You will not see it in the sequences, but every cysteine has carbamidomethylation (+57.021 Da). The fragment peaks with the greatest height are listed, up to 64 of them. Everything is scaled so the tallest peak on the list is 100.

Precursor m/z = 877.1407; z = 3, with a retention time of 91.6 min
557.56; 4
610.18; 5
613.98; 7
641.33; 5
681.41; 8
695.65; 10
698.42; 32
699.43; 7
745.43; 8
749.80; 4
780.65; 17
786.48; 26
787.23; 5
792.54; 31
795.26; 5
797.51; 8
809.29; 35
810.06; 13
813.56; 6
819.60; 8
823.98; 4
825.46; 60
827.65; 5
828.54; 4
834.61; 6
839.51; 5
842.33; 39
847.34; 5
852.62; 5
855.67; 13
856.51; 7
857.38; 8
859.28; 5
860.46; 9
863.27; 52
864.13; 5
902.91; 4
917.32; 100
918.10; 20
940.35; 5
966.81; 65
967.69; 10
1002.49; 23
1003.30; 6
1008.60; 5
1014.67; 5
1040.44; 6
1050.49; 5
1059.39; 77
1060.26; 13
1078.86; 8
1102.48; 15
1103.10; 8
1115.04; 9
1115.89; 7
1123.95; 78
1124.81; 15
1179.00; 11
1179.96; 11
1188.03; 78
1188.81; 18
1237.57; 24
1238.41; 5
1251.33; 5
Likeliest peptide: [Carbamyl]-LVQENAVSEGAVYIQTTRGVAPRK, 75%; alternatively another sequence or form, 25%
What each peak is:
* 681.41 = b6-NH3
* 695.65 = y12^2
* 698.42 = b6
* 699.43 = b6 iso1
* 745.43 = y13^2
* 780.65 = y14^2
* 792.54 = y22^3
* 797.51 = b7
* 809.29 = y15^2
* 825.46 = y23^3
* 917.32 = y17^2
* 966.81 = y18^2
* 1002.49 = b18^2 or y19^2
* 1059.39 = y20^2
* 1123.95 = y21^2
* 1188.03 = y22^2
* 1237.57 = y23^2

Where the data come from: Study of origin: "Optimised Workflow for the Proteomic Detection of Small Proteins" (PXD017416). Origin (species): Bacillus subtilis subsp. subtilis str. 168. Recorded for this sample: strain: 168 trp+; material: cells; extract: Lys-C digest; method: LTQ Orbitrap Elite, CID. Ion dissociation was performed by CID. Low-resolution MS/MS; allow 0.5 m/z on fragment masses.